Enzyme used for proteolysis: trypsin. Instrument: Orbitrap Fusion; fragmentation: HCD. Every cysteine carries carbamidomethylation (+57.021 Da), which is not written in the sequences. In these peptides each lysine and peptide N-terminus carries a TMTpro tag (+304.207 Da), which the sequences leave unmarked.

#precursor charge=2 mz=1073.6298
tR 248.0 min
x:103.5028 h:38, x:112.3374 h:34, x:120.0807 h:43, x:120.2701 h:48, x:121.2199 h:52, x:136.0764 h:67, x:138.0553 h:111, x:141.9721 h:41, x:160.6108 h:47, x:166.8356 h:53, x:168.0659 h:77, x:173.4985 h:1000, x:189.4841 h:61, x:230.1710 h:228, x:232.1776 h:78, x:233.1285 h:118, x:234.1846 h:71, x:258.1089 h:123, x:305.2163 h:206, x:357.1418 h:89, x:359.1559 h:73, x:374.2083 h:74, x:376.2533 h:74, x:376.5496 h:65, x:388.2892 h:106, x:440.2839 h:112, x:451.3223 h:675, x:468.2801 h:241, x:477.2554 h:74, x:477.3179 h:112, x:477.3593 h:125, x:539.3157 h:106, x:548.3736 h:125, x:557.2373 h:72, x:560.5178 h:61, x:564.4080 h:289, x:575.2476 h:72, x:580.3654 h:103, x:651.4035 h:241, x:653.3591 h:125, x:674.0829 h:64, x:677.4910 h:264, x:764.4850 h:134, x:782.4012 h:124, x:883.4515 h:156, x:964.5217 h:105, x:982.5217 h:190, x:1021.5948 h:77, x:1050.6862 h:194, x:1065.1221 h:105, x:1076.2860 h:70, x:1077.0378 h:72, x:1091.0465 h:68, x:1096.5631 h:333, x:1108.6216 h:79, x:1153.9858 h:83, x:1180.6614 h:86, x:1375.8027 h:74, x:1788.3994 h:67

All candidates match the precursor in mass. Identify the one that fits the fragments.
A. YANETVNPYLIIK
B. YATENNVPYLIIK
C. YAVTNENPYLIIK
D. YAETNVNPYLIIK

Answer: A

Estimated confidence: 99%
Explained peaks:
  136.0764 imm(Y)
  305.2163 whole tag
  374.2083 internal PYL
  440.2839 a1
  451.3223 y1
  468.2801 b1
  539.3157 b2
  564.4080 y2
  653.3591 b3
  677.4910 y3
  782.4012 b4
  883.4515 b5
  982.5217 b6
  1050.6862 y6
  1065.1221 precursor-NH3 2+
  1096.5631 b7